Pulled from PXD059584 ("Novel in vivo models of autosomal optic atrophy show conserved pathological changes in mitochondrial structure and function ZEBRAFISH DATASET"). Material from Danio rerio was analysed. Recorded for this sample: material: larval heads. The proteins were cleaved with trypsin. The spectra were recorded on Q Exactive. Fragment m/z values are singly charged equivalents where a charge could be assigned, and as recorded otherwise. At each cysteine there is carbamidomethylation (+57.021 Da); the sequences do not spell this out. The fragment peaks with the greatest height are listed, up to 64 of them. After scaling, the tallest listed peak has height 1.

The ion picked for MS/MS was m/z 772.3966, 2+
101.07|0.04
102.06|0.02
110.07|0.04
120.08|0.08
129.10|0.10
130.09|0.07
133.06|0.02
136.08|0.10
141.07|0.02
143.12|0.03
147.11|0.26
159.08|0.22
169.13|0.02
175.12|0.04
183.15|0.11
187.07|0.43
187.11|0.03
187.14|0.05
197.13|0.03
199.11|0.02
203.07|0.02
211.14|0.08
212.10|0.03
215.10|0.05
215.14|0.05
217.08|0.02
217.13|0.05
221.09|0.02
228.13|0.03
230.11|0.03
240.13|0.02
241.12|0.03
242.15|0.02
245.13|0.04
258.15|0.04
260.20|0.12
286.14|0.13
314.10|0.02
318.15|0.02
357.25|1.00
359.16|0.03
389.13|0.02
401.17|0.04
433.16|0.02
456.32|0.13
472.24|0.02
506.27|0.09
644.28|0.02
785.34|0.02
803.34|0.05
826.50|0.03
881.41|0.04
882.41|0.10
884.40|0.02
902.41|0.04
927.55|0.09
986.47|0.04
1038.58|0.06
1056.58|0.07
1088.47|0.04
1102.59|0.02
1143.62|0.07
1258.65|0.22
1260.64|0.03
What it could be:
- DAVDSETEQLVPLK (near certain, 99%)
PTMs: none
Chemical formula: C66H110N16O26
Calculated monoisotopic mass: 1542.7777 Da
Precursor error: +0.6 ppm
Intensity explained: 73%
Cleavages seen: 9 of 13
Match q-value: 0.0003
Protein: Uncharacterized protein wu:fc22b06 (wu:fc22b06, A0AC58IHX6)
Position in protein: 20-33
Residues the ladder does not order: D1-A2, S5-E6, E8-L10
Fragment assignments: y1 147.11; y2 260.20; y3 357.25; y4 456.32; y7 826.50; y8 927.55; y10 1143.62; y11 1258.65; b2 187.07; b3 286.14; b4 401.17; b10 1088.47; y1-H2O 129.10; y1-NH3 130.09; y9-H2O 1038.58; a2 159.08; a3 258.15; int VP-CO 169.13; int PL-CO 183.15; int VD-CO 187.11; int VP 197.13; int DS 203.07; int PL 211.14; int VD 215.10; int SE 217.08; int QL 242.15; int TEQ 359.16; int DSET 433.16; int TEQL 472.24; immonium Q 101.07; immonium E 102.06